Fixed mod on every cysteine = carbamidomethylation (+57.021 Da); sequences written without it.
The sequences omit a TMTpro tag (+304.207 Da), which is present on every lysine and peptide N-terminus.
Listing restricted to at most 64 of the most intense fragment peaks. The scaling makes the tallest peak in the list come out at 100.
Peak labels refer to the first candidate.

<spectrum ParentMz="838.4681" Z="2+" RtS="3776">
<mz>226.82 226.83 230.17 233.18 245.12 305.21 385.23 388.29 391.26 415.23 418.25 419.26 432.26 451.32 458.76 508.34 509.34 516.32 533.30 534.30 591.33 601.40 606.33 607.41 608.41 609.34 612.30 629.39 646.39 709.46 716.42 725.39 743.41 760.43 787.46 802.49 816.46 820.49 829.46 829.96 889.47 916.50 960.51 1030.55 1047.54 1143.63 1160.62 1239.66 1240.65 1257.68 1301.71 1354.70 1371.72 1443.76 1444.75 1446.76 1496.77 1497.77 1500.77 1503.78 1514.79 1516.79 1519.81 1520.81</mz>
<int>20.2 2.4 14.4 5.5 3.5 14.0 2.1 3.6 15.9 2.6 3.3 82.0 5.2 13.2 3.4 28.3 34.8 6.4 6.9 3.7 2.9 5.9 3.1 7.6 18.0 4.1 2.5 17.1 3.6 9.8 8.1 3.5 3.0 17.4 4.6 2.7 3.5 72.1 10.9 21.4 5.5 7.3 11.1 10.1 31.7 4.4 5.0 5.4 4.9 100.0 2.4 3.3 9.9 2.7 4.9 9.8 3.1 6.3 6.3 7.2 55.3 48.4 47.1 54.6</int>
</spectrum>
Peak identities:
- y4, 432.26
- y5 +T, 533.30
- y6 +I, 646.39
- y7 +N, 760.43
- y8 +E, 889.47
- y9 +A, 960.51
- y10 +S, 1047.54
- y11 +I, 1160.62
- y12 +P, 1257.68
- b1 +N, 419.26
- b3 +PI, 629.39
- b4 +S, 716.42
- b5 +A, 787.46
- b6 +E, 916.50
- b7 +N, 1030.55
- b8 +I, 1143.63
- b10 +TG, 1301.71
- y2-NH3, 245.12
- y4-NH3, 415.23
- y7-NH3, 743.41
- y12-H2O, 1239.66
- y12-NH3, 1240.65
- a1, 391.26
- a3, 601.40
- precursor-H2O(2+), 829.46
- precursor-NH3(2+), 829.96
- int. PISAEN, 612.30
- whole tag, 305.21
Candidates:
#1 NPISAENITGLSR (99%)
Modified residues: only the fixed ones
Elemental formula: C65[13C]7H123N19[15N]2O24
Calculated mass: 1674.9225 Da
Error: -0.5 ppm
Explained intensity: 44%
Bonds covered: 10 of 12
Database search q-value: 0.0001

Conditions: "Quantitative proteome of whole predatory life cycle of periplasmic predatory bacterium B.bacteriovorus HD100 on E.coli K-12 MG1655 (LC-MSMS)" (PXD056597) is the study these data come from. Organism of origin: Bdellovibrio bacteriovorus HD100. Experimental condition: strain: HD100 and K-12 MG1655; material: cell pellet; genotype: wild type; medium: Ca/HEPES buffer. Digestion protease: trypsin. The measurements were made on Orbitrap Fusion Lumos.